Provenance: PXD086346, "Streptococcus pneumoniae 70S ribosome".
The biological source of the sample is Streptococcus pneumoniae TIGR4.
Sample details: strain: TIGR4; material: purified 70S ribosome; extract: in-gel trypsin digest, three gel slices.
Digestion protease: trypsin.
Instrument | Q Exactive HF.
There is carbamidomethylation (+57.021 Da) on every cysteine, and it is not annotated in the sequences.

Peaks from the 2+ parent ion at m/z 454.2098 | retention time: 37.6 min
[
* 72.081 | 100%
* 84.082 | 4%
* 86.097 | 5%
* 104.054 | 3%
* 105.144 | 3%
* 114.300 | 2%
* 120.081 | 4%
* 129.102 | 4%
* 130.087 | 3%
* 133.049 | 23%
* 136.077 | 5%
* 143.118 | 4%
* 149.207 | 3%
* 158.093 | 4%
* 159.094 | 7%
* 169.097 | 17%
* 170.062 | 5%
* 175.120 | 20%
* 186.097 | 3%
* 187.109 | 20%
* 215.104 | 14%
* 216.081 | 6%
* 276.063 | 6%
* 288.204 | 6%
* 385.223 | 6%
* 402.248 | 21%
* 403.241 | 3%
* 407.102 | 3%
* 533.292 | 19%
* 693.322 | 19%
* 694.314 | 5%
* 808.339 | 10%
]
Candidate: VDCMNLR [0.99]
PTMs: only the fixed ones; Theoretical neutral mass: 906.4052 Da; Mass error: -0.1 ppm; Share of listed intensity explained: 66%; Protein: GTP diphosphokinase (relA, A0A0H2UR16); Residues: 631-637; Observed mass: 906.405 Da; Order not shown by the fragments: V1-D2
Annotation: 72.081 -> imm V; 402.248 -> y3; 187.109 -> a2; 175.120 -> y1; 533.292 -> y4; 693.322 -> y5; 215.104 -> b2; 288.204 -> y2; 385.223 -> y3-NH3; 86.097 -> imm L/I; 158.093 -> y1-NH3; 104.054 -> imm M